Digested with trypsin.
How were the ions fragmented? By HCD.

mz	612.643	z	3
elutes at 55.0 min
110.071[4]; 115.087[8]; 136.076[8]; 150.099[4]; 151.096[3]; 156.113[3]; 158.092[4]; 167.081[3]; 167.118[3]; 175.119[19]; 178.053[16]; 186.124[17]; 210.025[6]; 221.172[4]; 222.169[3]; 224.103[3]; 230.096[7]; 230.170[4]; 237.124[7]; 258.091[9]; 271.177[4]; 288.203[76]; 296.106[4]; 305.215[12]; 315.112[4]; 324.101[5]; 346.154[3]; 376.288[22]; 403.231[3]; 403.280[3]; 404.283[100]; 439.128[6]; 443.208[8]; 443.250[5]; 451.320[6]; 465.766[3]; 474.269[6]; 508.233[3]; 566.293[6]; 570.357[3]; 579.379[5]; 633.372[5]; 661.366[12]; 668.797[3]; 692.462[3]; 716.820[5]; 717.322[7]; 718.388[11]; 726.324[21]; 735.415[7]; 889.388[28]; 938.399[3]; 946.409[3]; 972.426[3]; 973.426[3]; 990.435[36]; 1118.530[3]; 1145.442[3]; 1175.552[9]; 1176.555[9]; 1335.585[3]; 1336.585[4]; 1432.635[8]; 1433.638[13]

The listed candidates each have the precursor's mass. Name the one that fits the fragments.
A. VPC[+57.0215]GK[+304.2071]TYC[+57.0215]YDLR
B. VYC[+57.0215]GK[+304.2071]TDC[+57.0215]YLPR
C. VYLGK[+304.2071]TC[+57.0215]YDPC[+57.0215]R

Choose A, VPC[+57.0215]GK[+304.2071]TYC[+57.0215]YDLR.

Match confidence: 99%
Annotated peaks: imm. Y = 136.076 | y1-NH3 = 158.092 | y1 = 175.119 | y2-NH3 = 271.177 | y2 = 288.203 | intact tag = 305.215 | internal PC[+57.0215]G = 315.112 | y3 = 403.231 | internal C[+57.0215]YD = 439.128 | b6^2+ = 474.269 | y4 = 566.293 | y5 = 726.324 | y6 = 889.388 | y7-H2O = 972.426 | y7-H2O M+1 = 973.426 | y7 = 990.435